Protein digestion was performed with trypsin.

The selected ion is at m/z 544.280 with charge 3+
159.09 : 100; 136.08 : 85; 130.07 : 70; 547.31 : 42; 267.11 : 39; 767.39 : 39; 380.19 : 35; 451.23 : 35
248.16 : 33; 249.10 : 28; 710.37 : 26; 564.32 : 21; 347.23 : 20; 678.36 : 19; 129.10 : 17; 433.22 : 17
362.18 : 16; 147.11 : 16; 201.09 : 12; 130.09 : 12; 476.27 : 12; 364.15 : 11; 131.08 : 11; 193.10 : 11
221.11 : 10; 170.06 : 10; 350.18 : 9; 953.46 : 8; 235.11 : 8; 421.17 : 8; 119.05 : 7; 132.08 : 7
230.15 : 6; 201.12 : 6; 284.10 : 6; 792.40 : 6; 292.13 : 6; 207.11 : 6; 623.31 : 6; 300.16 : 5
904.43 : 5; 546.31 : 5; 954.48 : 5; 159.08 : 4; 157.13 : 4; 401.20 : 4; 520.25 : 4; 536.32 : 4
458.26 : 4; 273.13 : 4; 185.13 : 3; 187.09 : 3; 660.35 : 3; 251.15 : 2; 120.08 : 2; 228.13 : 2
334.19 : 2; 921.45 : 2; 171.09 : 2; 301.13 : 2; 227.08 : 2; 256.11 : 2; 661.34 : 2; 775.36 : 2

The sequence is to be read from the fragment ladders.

The precursor at m/z 544.280 with charge 3+ has a neutral mass of 1629.818 Da.

y series from the C-terminal end, starting value H2O + H+ (19.018):
y1 147.11: +128.09 = K
y2 248.16: +101.05 = T
y3 347.23: +99.07 = V
y4 476.27: +129.04 = E
y5 547.31: +71.04 = A
y6 710.37: +163.06 = Y
y7 767.39: +57.02 = G
y8 953.46: +186.07 = W
Step from the final y ion to the whole peptide (MH+): 677.37 = a gap, not read here

b series, read from the N-terminus, beginning at a proton (1.007):
b2 267.11: +266.10 = a gap consistent with E + H
b3 380.19: +113.08 = L/I
b4 451.23: +71.04 = A
b5 564.32: +113.09 = L/I
b6 678.36: +114.04 = N
b8 921.45: +243.09 = a gap consistent with D + Q, or E + N, or G + W

Reading, N- to C-terminus: [266.10 Da]LALNWGYAEVTK (unresolved stretches are given as masses). Read L as L or I.

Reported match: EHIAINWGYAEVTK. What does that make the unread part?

EH accounts for the 266.10 gap (calc. 266.102).
Total: 1629.815 Da calculated, 1629.818 Da from the precursor.

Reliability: 99%
Fragment matches: 129.10 (y1-H2O); 130.09 (y1-NH3); 136.08 (immonium Y); 147.11 (y1); 157.13 (IA-CO internal); 159.09 (immonium W); 185.13 (IA internal); 201.09 (AE internal); 201.12 (VT internal); 207.11 (YA-CO internal); 228.13 (IN internal); 230.15 (y2-H2O); 235.11 (YA internal); 248.16 (y2); 249.10 (b2-H2O); 251.15 (HI internal); 267.11 (b2); 273.13 (NW-CO internal); 292.13 (GYA internal); 300.16 (AEV internal); 301.13 (NW internal); 347.23 (y3); 362.18 (b3-H2O); 364.15 (YAE internal); 380.19 (b3); 401.20 (AEVT internal); 421.17 (GYAE internal); 433.22 (b4-H2O); 451.23 (b4); 458.26 (y4-H2O); 476.27 (y4); 536.32 (a5); 546.31 (b5-H2O); 547.31 (y5); 564.32 (b5); 660.35 (b6-H2O); 661.34 (b6-H2O isotope); 678.36 (b6); 710.37 (y6); 767.39 (y7); 904.43 (b8-NH3); 921.45 (b8); 953.46 (y8); 954.48 (y8 isotope)